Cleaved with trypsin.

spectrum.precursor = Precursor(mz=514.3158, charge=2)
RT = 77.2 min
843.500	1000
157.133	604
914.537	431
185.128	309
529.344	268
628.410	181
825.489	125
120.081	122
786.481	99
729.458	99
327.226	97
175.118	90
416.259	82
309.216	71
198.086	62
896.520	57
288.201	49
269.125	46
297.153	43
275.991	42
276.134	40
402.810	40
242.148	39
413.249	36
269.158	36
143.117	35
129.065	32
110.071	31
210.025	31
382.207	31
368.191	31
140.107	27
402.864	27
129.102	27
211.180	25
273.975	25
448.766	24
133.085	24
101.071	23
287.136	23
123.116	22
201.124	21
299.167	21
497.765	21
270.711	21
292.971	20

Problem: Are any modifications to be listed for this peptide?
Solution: No, nothing to report.

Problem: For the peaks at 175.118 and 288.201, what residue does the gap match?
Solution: The gap amounts to 113.083; the matching residue is leucine or isoleucine (L/I) at residue mass 113.084.

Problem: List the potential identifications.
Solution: LAGGTVLQLR
Confidence: 0.99
Competing matches: none close

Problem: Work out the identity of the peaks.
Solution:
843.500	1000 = y8
157.133	604 = a2
914.537	431 = y9
185.128	309 = b2
529.344	268 = y4
628.410	181 = y5
825.489	125 = y8-18
120.081	122 = n/a
786.481	99 = y7
729.458	99 = y6
327.226	97 = n/a
175.118	90 = y1
416.259	82 = y3
309.216	71 = n/a
198.086	62 = n/a
896.520	57 = y9-18
288.201	49 = y2
269.125	46 = n/a
297.153	43 = n/a
275.991	42 = n/a
276.134	40 = n/a
402.810	40 = n/a
242.148	39 = b3
413.249	36 = y8-18^2
269.158	36 = n/a
143.117	35 = n/a
129.065	32 = AG internal
110.071	31 = n/a
210.025	31 = n/a
382.207	31 = b5-18
368.191	31 = n/a
140.107	27 = n/a
402.864	27 = n/a
129.102	27 = n/a
211.180	25 = n/a
273.975	25 = n/a
448.766	24 = y9-18^2
133.085	24 = n/a
101.071	23 = imm Q
287.136	23 = AGGT internal
123.116	22 = n/a
201.124	21 = TV internal
299.167	21 = b4
497.765	21 = n/a
270.711	21 = n/a
292.971	20 = n/a